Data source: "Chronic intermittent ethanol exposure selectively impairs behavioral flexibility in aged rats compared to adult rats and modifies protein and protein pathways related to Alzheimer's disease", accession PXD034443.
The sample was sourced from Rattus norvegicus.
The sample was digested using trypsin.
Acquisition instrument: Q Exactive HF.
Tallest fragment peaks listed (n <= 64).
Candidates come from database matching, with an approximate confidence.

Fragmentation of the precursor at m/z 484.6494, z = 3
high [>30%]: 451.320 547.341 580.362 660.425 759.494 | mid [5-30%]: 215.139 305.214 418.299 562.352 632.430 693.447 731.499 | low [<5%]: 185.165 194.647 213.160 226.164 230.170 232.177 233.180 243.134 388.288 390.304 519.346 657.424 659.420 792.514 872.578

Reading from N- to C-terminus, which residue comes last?
K = lysine.

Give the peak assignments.
451.32 y1, 226.16 y1^2+, 580.36 y2, 693.45 y3, 792.51 y4, 418.30 b1, 547.34 b2, 660.43 b3, 759.49 b4, 872.58 b5, 562.35 y2-H2O, 390.30 a1, 519.35 a2, 632.43 a3, 731.50 a4, 185.17 LV-CO internal, 213.16 LV internal, 215.14 EL-CO internal, 243.13 EL internal, 305.21 whole tag

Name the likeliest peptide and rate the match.
(+304.21)-LELVLEK(+304.21) [near certain]

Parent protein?
Ras and Rab interactor 1 (Rin1, P97680), residues 428 to 434.

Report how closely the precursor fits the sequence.
theoretical_mz=484.6491; error=+0.5 ppm.

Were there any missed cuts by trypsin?
No.

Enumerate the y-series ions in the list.
y1, y2, y3 and y4.